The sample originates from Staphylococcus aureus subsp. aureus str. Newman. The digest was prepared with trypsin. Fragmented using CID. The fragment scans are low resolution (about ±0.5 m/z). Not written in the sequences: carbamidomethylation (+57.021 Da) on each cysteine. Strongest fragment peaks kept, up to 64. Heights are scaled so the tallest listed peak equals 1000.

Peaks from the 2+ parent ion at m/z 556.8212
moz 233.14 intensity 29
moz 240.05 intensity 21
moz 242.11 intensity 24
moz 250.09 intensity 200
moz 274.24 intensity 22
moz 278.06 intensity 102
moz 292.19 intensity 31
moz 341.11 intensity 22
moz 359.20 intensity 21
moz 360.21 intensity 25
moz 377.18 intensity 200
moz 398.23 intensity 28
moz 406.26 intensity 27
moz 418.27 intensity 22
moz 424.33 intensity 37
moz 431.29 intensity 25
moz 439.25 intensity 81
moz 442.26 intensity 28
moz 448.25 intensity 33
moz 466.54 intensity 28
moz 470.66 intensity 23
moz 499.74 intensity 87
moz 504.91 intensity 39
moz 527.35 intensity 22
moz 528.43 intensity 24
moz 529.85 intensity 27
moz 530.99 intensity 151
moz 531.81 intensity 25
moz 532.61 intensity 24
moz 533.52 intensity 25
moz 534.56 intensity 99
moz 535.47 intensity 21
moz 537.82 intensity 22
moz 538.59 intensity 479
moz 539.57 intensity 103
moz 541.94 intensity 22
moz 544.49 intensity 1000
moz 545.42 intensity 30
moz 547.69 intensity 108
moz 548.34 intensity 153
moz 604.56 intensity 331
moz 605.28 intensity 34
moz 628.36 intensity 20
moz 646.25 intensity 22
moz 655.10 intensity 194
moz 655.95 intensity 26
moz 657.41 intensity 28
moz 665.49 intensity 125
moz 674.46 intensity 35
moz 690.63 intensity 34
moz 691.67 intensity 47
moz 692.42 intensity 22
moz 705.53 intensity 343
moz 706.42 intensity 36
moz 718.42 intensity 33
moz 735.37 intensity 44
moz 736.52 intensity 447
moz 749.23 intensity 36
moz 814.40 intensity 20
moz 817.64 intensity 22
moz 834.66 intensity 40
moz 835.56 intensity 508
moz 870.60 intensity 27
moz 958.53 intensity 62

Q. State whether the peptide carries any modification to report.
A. Yes, a heavy SILAC label on K9.

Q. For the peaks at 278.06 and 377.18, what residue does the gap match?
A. Peak-to-peak difference 99.12; matches valine (V), residue mass 99.07.

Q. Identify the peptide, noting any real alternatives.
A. NYVALLFHK[Label:13C(6)15N(2)]
P(correct): 0.99
Runners-up: none in contention

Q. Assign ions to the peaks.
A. {"250.09": "a_2", "274.24": "y_2-H2O", "278.06": "b_2", "292.19": "y_2", "359.20": "b_3-H2O", "360.21": "b_3-NH3", "377.18": "b_3", "418.27": "y_7 2+", "431.29": "b_4-NH3", "439.25": "y_3", "448.25": "b_4", "499.74": "y_8 2+", "547.69": "prec-H2O 2+", "657.41": "b_6-NH3", "665.49": "y_5", "674.46": "b_6", "718.42": "y_6-H2O", "736.52": "y_6", "835.56": "y_7", "958.53": "b_8"}

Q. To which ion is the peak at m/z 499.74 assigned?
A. m/z 499.74 is due to y_8 2+, that is, the last 8 residues (YVALLFHK), charge 2+.